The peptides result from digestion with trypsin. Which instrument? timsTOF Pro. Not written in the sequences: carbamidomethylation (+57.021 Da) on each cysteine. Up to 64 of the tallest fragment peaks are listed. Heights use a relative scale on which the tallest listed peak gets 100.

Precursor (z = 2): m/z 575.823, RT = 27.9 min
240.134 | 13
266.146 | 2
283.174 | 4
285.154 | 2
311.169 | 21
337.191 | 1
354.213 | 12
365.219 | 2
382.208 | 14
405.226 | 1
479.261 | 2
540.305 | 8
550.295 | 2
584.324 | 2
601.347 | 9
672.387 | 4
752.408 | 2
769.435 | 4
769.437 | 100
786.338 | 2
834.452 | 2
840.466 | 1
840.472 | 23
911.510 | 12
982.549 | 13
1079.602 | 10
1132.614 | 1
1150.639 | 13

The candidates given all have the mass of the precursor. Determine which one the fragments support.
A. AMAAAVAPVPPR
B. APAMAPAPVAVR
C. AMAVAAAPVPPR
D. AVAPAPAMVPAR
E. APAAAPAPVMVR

Answer: E
Counting the matched b and y ions gives 2 for A, 5 for B, 3 for C, 2 for D and 14 for E.

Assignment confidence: 0.99
Ion assignments:
- 405.226: y3
- 601.347: y5
- 672.387: y6
- 769.437: y7
- 840.472: y8
- 911.510: y9
- 982.549: y10
- 1079.602: y11
- 540.305: y11++
- 240.134: b3
- 311.169: b4
- 382.208: b5
- 479.261: b6
- 550.295: b7
- 584.324: y5-NH3
- 752.408: y7-NH3
- 283.174: a4
- 354.213: a5
- 1150.639: prec
- 365.219: int. PAPV